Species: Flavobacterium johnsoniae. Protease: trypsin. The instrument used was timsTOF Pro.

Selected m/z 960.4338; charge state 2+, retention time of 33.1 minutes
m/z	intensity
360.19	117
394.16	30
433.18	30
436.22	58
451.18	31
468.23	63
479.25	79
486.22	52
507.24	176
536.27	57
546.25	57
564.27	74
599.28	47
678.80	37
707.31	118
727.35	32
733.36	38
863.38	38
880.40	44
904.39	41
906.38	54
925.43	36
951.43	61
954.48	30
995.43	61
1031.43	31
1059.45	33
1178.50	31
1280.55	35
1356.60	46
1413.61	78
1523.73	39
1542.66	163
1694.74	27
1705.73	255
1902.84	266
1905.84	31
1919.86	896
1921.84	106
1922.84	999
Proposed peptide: ITYEGPTYDC[+57.0215]NGIASMK (fairly high)
Mods: carbamidomethylation on C10
Elemental formula: C82H126N20O29S2
Monoisotopic mass: 1918.8441 Da
Bond coverage: 7 of 16
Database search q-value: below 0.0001
Assignments: b3-H2O+ (360.19); int(TYE) (394.16); y4+ (436.22); int(TYEG) (451.18); a4+ (479.25); b4+ (507.24); a5+ (536.27); b5-H2O+ (546.25); b5+ (564.27); y12++ (678.80); y13++ (707.31); y8-NH3+ (863.38); y8+ (880.40); b8+ (925.43); precursor-H2O++ (951.43); y9+ (995.43); y12+ (1356.60); y13+ (1413.61); y14+ (1542.66); y15+ (1705.73); precursor+ (1919.86)